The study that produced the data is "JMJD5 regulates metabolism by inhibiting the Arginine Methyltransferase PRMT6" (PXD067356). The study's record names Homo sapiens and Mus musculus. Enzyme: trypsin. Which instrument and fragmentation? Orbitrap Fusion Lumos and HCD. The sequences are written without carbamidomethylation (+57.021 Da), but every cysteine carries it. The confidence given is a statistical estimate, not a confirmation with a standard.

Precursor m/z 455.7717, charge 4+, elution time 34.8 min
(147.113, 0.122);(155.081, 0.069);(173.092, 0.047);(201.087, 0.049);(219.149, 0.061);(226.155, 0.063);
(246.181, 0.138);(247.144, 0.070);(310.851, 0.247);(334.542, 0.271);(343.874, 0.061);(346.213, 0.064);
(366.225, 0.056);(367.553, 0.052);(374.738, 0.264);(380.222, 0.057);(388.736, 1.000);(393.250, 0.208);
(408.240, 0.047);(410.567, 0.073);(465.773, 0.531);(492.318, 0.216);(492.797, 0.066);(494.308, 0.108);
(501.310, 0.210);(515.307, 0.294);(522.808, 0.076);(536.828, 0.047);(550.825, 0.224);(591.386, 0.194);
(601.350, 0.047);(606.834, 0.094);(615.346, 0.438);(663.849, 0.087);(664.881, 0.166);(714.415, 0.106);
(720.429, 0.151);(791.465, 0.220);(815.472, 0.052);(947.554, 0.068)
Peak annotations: 147.11: y1 +K, 246.18: y2 +V, 393.25: y3 +F, 492.32: y4 +V, 591.39: y5 +V, 720.43: y6 +E, 791.47: y7 +A, 947.55: y9 +GV, 522.81: y10 2+ +P, 388.74: b6 2+, 465.77: b8 2+ +PG, 310.85: b8 3+, 515.31: b9 2+ +V, 343.87: b9 3+, 550.83: b10 2+ +A, 367.55: b10 3+, 615.35: b11 2+ +E, 410.57: b11 3+, 664.88: b12 2+ +V, 714.42: b13 2+ +V, 380.22: b6-NH3 2+, 606.83: b11-NH3 2+, 155.08: internal PG, 173.09: internal AE-CO, 201.09: internal AE, 219.15: internal VF-CO, 247.14: internal VF, 346.21: internal VVF
Shortlist:
- (+43.01)-RARLVHPGVAEVVFVK (40%)
Measured neutral mass: 1819.058 Da